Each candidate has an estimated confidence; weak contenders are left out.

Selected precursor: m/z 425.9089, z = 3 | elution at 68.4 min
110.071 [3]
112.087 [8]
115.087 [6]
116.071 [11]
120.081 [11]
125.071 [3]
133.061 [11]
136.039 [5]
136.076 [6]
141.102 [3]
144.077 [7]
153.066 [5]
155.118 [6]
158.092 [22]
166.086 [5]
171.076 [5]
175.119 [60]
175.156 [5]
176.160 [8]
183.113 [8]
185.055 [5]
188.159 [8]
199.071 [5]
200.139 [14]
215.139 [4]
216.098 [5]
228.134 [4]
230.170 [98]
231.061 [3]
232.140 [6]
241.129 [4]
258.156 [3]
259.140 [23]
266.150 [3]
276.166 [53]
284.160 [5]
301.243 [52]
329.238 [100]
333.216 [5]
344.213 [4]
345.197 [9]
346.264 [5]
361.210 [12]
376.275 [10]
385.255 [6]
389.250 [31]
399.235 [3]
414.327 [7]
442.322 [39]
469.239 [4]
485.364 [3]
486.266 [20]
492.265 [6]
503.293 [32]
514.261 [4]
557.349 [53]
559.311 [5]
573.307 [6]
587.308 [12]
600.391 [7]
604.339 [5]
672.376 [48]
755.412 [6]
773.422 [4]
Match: [TMT6plex]-VIDDTNITR (99%)
Mass error: +1.2 ppm
Intensity explained: 75%
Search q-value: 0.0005
Protein: Keratin, type I cytoskeletal 18 (KRT18, P05783)
Precursor neutral mass: 1274.705 Da
Fragment annotation: 112.087 = imm R-NH3, 158.092 = y1-NH3, 175.119 = y1, 200.139 = internal-NI-CO, 215.139 = internal-IT, 216.098 = internal-TN, 228.134 = internal-NI, 230.170 = whole tag, 231.061 = internal-DD, 258.156 = y2-H2O, 259.140 = y2-NH3, 276.166 = y2, 301.243 = a1, 329.238 = b1, 389.250 = y3, 414.327 = a2, 442.322 = b2, 486.266 = y4-NH3, 503.293 = y4, 557.349 = b3, 587.308 = y5-NH3, 604.339 = y5, 672.376 = b4, 755.412 = b5-H2O, 773.422 = b5

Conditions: Species of origin: Homo sapiens. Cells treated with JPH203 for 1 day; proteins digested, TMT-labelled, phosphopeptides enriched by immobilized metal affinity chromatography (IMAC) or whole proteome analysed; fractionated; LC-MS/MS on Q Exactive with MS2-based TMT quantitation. Sample details: strain: KKU-100; material: biliary tract cancer cells; extract: whole proteome. Peptides were generated by digestion with trypsin. The measurements were made on Q Exactive.